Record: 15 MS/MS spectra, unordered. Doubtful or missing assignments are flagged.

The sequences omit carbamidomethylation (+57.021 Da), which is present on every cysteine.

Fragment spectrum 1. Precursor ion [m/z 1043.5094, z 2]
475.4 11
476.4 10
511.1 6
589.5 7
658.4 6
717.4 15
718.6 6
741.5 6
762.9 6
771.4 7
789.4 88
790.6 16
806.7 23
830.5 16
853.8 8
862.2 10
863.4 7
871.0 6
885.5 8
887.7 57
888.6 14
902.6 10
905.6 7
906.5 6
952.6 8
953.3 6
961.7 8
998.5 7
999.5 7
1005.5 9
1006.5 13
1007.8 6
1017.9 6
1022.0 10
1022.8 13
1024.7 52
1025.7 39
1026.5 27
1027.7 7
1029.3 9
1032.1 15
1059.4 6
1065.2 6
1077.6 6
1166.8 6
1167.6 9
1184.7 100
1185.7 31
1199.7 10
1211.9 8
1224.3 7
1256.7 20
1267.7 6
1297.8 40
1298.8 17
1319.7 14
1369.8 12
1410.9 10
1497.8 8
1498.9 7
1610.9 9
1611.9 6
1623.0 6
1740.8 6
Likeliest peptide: [Ammonia-loss]-QAYESNLICHGLQLEATR - 99%
Peaks accounted for: 475.4 [b4], 476.4 [y4], 589.5 [y5], 658.4 [b6-H2O], 717.4 [y6], 718.6 [y6 isotope], 771.4 [b7-H2O], 789.4 [b7], 790.6 [b7 isotope], 806.7 [y14²⁺], 830.5 [y7], 862.2 [y15-H2O²⁺ or b15-NH3²⁺], 885.5 [b8-NH3], 887.7 [y8], 888.6 [y8 isotope], 902.6 [b8], 952.6 [y16²⁺], 1007.8 [y9-NH3], 1024.7 [y9], 1025.7 [y9 isotope], 1166.8 [y10-H2O], 1167.6 [y10-NH3], 1184.7 [y10], 1185.7 [y10 isotope], 1199.7 [b10], 1256.7 [b11], 1297.8 [y11], 1298.8 [y11 isotope], 1369.8 [b12], 1410.9 [y12], 1497.8 [b13], 1498.9 [b13 isotope], 1610.9 [b14]

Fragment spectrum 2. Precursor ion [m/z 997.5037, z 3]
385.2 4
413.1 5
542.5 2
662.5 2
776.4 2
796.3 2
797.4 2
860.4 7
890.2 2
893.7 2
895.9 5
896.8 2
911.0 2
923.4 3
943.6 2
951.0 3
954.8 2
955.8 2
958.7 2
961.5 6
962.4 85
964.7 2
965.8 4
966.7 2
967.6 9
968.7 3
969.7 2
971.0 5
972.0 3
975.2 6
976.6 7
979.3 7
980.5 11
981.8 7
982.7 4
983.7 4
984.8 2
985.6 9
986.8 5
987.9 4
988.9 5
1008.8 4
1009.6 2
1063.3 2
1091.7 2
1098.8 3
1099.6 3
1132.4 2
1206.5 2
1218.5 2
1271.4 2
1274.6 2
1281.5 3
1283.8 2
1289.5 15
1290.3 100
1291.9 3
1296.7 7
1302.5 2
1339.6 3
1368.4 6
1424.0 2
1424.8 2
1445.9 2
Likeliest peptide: unassigned

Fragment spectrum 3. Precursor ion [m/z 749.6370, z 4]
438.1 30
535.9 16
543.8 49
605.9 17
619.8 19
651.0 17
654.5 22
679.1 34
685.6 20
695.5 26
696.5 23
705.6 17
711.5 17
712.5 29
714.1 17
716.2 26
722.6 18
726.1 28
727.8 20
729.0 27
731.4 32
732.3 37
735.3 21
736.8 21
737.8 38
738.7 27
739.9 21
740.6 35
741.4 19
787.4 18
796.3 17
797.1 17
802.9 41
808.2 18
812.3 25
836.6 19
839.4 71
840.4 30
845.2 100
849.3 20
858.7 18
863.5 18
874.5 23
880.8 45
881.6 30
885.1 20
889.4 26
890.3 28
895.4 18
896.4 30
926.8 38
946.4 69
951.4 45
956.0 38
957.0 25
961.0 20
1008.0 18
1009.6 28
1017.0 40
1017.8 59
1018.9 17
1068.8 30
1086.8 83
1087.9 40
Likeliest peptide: no reliable match

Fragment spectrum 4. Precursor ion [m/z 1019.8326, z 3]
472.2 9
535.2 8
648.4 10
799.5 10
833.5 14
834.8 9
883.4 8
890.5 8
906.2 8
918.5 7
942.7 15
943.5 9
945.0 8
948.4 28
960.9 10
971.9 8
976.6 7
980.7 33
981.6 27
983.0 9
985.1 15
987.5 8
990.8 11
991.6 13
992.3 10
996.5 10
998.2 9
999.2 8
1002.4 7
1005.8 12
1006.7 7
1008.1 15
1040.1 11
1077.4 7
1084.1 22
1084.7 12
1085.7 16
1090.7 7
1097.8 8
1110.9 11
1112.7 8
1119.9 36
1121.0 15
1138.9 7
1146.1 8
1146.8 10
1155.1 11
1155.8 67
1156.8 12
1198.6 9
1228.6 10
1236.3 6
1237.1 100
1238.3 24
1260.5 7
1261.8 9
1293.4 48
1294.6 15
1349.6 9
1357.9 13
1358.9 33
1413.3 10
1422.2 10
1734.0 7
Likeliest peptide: unknown

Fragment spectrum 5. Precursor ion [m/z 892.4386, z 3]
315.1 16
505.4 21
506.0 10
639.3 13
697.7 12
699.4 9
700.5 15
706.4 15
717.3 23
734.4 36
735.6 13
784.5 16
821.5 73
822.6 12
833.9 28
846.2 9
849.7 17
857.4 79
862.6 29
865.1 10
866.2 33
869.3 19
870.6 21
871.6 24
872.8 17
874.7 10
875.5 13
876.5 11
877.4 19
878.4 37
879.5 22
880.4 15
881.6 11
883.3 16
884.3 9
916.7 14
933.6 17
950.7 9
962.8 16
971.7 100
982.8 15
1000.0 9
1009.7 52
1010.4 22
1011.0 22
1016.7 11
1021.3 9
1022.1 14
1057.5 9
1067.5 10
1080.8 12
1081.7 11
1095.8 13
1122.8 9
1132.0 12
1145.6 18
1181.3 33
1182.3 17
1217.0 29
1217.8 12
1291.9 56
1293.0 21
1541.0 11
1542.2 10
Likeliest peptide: unidentified

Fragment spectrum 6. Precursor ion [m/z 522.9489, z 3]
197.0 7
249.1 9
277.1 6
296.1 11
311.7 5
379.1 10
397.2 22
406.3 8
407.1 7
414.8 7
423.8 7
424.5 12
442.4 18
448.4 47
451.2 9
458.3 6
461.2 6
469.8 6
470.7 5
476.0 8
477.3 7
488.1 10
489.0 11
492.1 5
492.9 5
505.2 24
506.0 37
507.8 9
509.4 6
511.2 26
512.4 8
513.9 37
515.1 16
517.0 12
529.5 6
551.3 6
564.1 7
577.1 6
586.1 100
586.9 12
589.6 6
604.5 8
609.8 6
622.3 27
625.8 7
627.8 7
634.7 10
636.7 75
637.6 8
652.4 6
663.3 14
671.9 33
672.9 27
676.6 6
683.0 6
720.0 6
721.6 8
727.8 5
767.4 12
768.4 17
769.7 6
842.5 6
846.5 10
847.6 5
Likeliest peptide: [Ammonia-loss]-QIATLHAQVTDMKK - 99%
Peaks accounted for: 296.1 [b3], 379.1 [b4-H2O], 397.2 [b4], 406.3 [y3], 423.8 [b8²⁺], 448.4 [y12³⁺], 517.0 [precursor-H2O³⁺], 529.5 [y9²⁺], 586.1 [y10²⁺], 622.3 [y5], 636.7 [y11²⁺], 671.9 [y12²⁺], 721.6 [y6], 846.5 [b8], 847.6 [b8 isotope]

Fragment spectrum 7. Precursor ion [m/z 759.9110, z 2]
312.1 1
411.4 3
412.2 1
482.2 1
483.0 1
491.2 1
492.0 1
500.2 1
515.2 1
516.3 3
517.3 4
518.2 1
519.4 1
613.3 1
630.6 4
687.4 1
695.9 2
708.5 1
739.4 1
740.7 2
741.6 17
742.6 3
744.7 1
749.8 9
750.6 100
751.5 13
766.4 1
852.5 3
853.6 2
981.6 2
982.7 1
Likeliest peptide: unknown

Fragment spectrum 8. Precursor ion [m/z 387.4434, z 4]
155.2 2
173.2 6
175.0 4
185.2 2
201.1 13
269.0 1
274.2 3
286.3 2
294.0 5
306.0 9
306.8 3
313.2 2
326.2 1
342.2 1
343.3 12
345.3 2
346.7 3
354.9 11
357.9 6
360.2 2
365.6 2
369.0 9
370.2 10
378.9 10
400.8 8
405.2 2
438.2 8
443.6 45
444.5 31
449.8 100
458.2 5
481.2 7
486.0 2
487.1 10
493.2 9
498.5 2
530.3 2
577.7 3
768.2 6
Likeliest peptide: not identified

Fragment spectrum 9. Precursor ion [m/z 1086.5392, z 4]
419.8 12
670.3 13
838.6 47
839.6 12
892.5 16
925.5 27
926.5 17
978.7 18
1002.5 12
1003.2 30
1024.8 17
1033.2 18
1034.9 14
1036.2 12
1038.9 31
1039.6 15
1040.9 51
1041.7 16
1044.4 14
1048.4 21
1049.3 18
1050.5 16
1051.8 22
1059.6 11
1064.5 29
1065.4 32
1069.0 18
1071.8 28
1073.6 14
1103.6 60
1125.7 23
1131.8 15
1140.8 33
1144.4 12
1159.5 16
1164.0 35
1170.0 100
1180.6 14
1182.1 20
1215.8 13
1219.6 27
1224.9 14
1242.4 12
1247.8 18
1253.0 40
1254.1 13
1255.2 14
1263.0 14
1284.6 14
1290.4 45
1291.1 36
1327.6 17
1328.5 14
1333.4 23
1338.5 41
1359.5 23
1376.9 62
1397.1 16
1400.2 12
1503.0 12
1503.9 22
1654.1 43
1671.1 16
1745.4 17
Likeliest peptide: unassigned

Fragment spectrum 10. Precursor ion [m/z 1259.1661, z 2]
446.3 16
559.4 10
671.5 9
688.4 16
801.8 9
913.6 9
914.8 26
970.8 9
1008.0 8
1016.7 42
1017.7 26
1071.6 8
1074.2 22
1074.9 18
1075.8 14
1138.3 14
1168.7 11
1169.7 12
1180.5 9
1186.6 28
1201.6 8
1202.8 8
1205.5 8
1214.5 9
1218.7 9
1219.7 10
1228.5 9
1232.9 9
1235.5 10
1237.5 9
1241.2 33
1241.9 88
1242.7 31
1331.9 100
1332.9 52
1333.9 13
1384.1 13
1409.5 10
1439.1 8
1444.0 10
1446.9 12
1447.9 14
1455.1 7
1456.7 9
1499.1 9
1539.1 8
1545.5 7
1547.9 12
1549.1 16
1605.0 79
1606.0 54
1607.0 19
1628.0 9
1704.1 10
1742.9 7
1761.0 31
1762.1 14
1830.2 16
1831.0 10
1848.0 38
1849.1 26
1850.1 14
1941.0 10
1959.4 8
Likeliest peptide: EIKDAISGVGTDEKCLIEILASR - 99%
Peaks accounted for: 446.3 [y4], 559.4 [y5], 671.5 [y6-NH3], 688.4 [y6], 801.8 [y7], 913.6 [b9], 914.8 [y8], 970.8 [b10], 1016.7 [y19²⁺], 1071.6 [b11], 1074.2 [y20²⁺], 1138.3 [y21²⁺], 1168.7 [b12-H2O], 1169.7 [b12-NH3], 1186.6 [b12], 1202.8 [y10], 1331.9 [y11], 1332.9 [y11 isotope], 1444.0 [b14], 1446.9 [y12], 1447.9 [y12 isotope], 1547.9 [y13], 1605.0 [y14], 1606.0 [y14 isotope], 1704.1 [y15], 1742.9 [y16-H2O], 1761.0 [y16], 1762.1 [y16 isotope], 1830.2 [b17], 1831.0 [b17 isotope], 1848.0 [y17], 1849.1 [y17 isotope], 1941.0 [b18-H2O], 1959.4 [b18]

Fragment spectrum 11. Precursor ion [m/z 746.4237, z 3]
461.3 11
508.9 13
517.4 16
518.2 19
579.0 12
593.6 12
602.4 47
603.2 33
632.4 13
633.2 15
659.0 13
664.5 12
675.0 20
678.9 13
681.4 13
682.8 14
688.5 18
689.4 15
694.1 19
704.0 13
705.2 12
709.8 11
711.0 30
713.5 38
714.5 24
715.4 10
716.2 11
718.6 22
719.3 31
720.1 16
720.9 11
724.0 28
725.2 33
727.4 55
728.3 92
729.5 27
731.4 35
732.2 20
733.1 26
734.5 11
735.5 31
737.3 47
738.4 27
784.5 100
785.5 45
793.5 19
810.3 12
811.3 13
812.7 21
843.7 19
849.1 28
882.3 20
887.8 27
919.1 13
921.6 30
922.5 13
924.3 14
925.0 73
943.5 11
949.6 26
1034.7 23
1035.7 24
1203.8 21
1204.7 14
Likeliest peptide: no confident match

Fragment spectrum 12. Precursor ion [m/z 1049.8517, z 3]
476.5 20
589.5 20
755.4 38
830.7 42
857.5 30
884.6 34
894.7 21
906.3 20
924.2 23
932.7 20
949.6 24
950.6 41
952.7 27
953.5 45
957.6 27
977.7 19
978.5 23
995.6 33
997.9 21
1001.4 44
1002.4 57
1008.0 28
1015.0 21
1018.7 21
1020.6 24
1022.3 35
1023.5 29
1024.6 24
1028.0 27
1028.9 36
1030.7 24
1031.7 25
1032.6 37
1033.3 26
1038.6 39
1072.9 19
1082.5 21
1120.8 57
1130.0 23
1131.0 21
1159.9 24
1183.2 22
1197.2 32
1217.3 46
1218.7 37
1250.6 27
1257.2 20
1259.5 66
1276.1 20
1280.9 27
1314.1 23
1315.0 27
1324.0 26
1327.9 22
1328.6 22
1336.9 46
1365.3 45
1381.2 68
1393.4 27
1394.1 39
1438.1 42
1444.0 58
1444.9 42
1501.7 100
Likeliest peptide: unidentified

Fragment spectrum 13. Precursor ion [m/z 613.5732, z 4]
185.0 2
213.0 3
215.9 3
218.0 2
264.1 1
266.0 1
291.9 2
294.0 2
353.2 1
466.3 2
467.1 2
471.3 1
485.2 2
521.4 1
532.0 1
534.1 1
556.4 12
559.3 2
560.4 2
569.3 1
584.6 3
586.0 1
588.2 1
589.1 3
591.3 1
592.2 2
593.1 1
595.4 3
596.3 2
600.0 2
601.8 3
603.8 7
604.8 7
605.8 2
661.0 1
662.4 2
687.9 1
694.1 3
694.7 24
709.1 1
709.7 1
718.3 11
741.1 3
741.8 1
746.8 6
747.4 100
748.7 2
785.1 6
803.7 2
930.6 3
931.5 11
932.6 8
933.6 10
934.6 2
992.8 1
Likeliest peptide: unknown

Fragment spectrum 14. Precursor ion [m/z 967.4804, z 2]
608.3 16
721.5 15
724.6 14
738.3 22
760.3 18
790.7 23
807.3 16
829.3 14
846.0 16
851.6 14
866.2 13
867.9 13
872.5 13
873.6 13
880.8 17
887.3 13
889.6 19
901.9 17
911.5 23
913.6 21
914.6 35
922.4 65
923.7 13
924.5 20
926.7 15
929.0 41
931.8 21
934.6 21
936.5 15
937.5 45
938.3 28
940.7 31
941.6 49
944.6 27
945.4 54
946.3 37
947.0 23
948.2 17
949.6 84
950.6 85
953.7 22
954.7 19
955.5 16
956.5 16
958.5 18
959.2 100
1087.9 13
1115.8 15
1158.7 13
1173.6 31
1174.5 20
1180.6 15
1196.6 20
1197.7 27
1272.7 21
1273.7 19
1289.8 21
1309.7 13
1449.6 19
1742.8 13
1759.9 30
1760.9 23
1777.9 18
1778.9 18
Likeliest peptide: unknown

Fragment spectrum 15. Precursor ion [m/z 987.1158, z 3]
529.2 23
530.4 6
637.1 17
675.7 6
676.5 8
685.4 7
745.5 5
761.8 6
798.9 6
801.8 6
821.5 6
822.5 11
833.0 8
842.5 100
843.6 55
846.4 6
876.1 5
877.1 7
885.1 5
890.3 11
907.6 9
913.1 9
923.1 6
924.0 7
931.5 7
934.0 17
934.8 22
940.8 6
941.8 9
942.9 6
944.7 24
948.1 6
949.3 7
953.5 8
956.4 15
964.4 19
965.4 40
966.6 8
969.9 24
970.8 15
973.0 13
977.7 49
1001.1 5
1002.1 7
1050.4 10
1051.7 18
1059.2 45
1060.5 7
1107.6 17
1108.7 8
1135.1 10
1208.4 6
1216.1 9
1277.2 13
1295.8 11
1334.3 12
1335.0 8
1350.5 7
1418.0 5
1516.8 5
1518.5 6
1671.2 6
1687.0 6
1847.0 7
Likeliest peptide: no reliable match

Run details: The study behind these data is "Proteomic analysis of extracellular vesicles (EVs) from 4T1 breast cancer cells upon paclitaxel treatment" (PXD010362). Taxon: Mus musculus. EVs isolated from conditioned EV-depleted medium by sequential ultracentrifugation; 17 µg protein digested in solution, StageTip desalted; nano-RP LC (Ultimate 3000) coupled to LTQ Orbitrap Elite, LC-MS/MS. Data were collected on LTQ Orbitrap Elite. Low-resolution MS/MS; allow 0.5 m/z on fragment masses.